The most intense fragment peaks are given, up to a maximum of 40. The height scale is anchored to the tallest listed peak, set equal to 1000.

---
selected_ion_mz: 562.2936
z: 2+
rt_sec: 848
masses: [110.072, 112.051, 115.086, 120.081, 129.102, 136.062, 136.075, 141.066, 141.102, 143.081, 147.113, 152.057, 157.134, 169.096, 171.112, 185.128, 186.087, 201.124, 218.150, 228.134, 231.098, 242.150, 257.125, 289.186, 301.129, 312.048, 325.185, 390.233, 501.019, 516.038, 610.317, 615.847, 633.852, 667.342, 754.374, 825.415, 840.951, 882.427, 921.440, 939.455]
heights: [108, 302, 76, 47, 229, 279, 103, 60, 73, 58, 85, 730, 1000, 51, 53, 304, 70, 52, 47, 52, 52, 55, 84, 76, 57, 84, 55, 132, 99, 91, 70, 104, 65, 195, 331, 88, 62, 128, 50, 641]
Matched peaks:
147.113	y1 +K
218.150	y2 +A
289.186	y3 +A
390.233	y4 +T
610.317	y6 +GY
667.342	y7 +G
754.374	y8 +S
825.415	y9 +A
882.427	y10 +G
939.455	y11 +G
185.128	b2 +AL
242.150	b3 +G
129.102	y1-H2O
201.124	y2-NH3
921.440	y11-H2O
157.134	a2
115.086	internal AA-CO
143.081	internal AA
171.112	internal LG
186.087	internal GGA
228.134	internal LGG
136.075	immonium Y
Leading candidate: ALGGASGGYTAAK 99%
Modifications: none
Chemical formula: C48H78N14O17
Calculated monoisotopic mass: 1122.5669 Da
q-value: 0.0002
Stretches of unproven order: A1-L2, G8-Y9

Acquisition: The sample was digested using trypsin. Recorded with HCD fragmentation (instrument: Q Exactive).